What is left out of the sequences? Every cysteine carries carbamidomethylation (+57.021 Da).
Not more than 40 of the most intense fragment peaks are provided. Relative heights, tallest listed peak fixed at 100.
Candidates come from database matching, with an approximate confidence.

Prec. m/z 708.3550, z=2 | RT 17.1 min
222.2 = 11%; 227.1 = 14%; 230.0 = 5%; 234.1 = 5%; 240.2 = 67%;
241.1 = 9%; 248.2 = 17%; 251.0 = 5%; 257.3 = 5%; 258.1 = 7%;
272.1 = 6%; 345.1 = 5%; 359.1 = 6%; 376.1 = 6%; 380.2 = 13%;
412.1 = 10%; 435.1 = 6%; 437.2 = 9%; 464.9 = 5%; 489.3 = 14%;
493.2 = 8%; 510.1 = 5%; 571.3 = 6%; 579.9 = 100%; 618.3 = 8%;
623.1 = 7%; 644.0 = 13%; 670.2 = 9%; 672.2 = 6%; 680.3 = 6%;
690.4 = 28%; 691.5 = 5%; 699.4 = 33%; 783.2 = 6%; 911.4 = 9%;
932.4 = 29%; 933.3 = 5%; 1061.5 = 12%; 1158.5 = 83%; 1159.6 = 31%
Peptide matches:
- EKPEGQEELQTK, firm
Formula: C59H98N16O24; Calculated monoisotopic mass: 1414.6940 Da; Error: +1.0 ppm; Cleavages seen: 8 of 11; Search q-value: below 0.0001; Protein: Polyketide synthase PksJ (pksJ, P40806); Location: 3295-3306; Order not fixed by the main ion series: G5-E7, T11-K12
What each peak is:
  240.2 b(2)-H2O
  248.2 y(2)
  258.1 b(2)
  359.1 y(3)-NH3
  376.1 y(3)
  489.3 y(4)
  579.9 y(10)(2+)
  618.3 y(5)
  644.0 y(11)(2+)
  699.4 precursor-H2O(2+)
  932.4 y(8)
  933.3 y(8) iso1
  1061.5 y(9)
  1158.5 y(10)
  1159.6 y(10) iso1

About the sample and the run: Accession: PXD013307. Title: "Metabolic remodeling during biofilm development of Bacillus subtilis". The sample was sourced from Bacillus subtilis subsp. subtilis NCIB 3610 = ATCC 6051 = DSM 10. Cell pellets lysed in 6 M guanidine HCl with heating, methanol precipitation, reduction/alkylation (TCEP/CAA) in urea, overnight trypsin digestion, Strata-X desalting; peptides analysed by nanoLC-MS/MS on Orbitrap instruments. The sample: strain: NCIB 3610; material: pellicle biofilm cells; time: 32 h. Proteolysis was carried out with trypsin. How were the ions fragmented? By HCD. Fragments were measured at unit resolution, so match them within 0.5 m/z.